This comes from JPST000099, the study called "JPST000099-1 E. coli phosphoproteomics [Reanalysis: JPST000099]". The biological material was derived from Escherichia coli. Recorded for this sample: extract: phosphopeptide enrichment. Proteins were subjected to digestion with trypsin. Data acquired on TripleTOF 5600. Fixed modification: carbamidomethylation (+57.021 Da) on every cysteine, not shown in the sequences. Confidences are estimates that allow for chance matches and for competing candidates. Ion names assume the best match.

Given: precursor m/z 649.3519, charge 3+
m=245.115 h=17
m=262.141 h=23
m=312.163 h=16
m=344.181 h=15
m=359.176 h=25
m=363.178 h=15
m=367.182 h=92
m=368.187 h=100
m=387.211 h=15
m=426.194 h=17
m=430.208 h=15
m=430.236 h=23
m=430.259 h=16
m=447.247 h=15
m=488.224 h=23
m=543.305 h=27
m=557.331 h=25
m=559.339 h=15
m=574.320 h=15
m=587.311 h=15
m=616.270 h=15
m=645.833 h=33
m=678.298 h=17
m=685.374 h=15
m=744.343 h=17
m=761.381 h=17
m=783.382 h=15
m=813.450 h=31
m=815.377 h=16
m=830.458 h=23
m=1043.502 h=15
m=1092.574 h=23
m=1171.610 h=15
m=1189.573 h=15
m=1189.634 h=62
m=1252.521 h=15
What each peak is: 245.115 [y2-NH3], 262.141 [y2], 359.176 [b4], 430.208 [b5], 543.305 [b6], 574.320 [y5], 645.833 [y11++], 1189.573 [y10]
Possible peptides:
- GVMAALLTPFDQQQALDK (prob. 0.90)
PTMs: none | Molecular formula: C86H140N22O27S | Calculated mass: 1944.9979 Da | Bonds covered: 7 of 17 | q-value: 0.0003 | Protein match: N-acetylneuraminate lyase (nanA, P0A6L5) | Protein positions: 7-24 | Order taken from the database: G1-A4, P9-Q13, Q14-L16, D17-K18